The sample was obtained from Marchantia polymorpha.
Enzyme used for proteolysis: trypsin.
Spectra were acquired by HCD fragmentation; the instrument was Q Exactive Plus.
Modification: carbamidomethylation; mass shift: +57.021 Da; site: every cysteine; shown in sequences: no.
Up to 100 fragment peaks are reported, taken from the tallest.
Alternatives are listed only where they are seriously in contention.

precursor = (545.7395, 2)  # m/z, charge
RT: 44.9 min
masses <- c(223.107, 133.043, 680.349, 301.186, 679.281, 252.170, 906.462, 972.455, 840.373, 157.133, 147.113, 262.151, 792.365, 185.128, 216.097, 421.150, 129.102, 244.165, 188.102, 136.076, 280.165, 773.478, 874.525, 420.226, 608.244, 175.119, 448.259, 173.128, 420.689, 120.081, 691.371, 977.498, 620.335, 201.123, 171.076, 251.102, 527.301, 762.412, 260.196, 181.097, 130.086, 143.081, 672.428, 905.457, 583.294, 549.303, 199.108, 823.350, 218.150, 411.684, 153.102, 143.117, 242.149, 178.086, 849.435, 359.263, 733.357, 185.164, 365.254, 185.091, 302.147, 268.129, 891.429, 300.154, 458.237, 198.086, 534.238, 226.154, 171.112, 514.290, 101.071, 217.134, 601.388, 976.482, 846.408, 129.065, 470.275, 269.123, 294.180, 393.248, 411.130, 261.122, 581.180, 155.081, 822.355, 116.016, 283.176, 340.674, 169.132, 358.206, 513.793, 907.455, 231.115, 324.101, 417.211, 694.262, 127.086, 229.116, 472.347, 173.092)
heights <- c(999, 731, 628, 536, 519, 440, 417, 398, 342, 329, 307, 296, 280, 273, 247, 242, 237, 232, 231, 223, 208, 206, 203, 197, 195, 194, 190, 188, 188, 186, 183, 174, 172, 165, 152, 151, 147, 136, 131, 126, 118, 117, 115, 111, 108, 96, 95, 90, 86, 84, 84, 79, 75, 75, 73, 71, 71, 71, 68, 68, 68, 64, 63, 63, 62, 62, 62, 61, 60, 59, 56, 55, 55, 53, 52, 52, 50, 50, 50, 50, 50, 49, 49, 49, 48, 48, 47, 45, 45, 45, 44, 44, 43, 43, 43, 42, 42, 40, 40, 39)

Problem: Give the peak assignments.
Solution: y1+ +K = 147.113; y2+ +I = 260.196; y3+ +C = 420.226; y4+ +Y = 583.294; y5++ +P = 340.674; y6+ +C = 840.373; y6++ = 420.689; b2+ +SY = 251.102; b3+ +C = 411.130; y1-H2O+ = 129.102; y1-NH3+ = 130.086; y6-NH3+ = 823.350; a2+ = 223.107; internal-YCP = 421.150; internal-PYCI = 534.238; internal-CPYC = 581.180; imm(C(cam)) = 133.043; imm(Y) = 136.076

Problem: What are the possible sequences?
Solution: SYCPYCIK (confident)
Probably co-isolated: NTTTAEIVIK, charge 2, m/z 545.31; its peaks: b2+ = 216.097; y3+ = 359.263; y4+ = 472.347; y5+ = 601.388; y6+ = 672.428; y7+ = 773.478; y8+ = 874.525